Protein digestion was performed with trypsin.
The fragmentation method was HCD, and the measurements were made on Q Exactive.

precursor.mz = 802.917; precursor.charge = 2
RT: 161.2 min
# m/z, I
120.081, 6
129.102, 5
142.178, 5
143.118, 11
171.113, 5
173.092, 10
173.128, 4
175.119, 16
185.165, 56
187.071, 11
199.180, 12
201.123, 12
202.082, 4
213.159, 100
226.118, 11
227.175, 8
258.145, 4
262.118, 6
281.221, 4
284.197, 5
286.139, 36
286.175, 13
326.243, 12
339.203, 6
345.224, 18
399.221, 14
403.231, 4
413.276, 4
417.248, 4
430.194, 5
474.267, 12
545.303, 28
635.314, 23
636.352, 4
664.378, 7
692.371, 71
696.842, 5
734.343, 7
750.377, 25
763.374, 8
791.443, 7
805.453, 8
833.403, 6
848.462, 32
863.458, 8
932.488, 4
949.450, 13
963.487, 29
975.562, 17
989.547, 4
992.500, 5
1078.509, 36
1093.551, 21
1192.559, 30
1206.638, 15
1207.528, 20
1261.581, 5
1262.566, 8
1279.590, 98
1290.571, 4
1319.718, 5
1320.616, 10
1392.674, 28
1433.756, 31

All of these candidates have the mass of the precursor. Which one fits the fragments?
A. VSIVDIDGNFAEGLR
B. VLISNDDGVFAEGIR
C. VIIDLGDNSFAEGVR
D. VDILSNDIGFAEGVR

Candidate B, VLISNDDGVFAEGIR. Matches (b and y ions) = 5 for A, 16 for B, 6 for C and 3 for D.

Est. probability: 0.99
Annotated peaks: 120.081: Imm-F, 143.118: GI-28 internal, 171.113: GI internal, 173.128: IS-28 internal, 175.119: y1, 185.165: a2, 187.071: EG internal, 199.180: LI-28 internal, 201.123: IS internal, 202.082: SN internal, 213.159: b2, 227.175: LI internal, 326.243: b3, 345.224: y3, 413.276: b4, 430.194: ISND internal, 474.267: y4, 545.303: y5, 692.371: y6, 696.842: y13^2, 791.443: y7, 848.462: y8, 963.487: y9, 1078.509: y10, 1192.559: y11, 1261.581: y12-18, 1262.566: y12-17, 1279.590: y12, 1392.674: y13